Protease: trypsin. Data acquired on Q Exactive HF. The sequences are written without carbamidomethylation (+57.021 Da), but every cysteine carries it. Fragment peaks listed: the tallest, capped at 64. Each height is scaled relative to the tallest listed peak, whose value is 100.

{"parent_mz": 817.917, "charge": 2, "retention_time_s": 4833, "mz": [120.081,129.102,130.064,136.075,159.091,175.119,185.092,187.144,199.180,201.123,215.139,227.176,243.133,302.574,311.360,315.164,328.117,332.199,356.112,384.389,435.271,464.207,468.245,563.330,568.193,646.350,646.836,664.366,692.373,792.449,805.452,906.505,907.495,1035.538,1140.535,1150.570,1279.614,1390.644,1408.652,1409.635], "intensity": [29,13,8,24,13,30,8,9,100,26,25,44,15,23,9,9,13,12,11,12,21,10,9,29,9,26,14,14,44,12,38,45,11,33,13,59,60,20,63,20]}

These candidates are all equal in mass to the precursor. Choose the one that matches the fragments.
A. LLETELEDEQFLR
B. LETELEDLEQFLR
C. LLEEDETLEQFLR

C = LLEEDETLEQFLR. A count of matched b and y ions gives 7 for A, 6 for B and 11 for C.

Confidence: secure, 99%
What each peak is: imm(F) at 120.081, y(1) at 175.119, internal TL-CO at 187.144, a(2) at 199.180, internal TL at 215.139, b(2) at 227.176, internal LE at 243.133, y(3) at 435.271, y(4) at 563.330, y(5) at 692.373, y(6) at 805.452, y(7) at 906.505, y(8) at 1035.538, y(9) at 1150.570, y(10) at 1279.614, y(11)-H2O at 1390.644, y(11) at 1408.652